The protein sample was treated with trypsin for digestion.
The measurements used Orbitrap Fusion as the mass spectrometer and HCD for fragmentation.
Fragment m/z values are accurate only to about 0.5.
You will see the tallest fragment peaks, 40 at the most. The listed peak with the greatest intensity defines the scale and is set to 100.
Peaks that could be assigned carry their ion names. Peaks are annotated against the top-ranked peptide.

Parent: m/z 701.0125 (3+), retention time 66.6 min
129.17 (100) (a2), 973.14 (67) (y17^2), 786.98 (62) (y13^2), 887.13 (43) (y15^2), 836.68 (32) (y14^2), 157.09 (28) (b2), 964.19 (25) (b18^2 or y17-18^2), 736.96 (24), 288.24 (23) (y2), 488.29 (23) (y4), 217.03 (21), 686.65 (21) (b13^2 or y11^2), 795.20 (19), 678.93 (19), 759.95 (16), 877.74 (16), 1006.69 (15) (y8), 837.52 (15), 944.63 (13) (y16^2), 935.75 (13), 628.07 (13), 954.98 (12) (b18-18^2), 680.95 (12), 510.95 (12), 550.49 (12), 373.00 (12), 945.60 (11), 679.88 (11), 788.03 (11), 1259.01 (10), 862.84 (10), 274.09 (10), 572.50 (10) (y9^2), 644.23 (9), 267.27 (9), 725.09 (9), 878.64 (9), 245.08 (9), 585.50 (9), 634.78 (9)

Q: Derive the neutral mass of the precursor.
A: Take the m/z, subtract 1.00728, multiply what remains by 3, and you get 2100.016 Da.

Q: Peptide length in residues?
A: Residue count: 19.

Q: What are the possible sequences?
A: GVGDTVTVNDHEFEIAEIR
Match probability: 99%
Other contenders: none found

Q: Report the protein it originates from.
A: Transcription elongation factor (BK022_12395, A0A1S1P419), residues 136 to 154.

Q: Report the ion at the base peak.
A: Ion: a2. m/z: 129.17. Corresponds to the first 2 residues (GV), charge 1+, minus CO.

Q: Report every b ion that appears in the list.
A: b2.

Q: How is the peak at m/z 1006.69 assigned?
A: The ion at m/z 1006.69 is y8, corresponding to the last 8 residues (EFEIAEIR), charge 1+.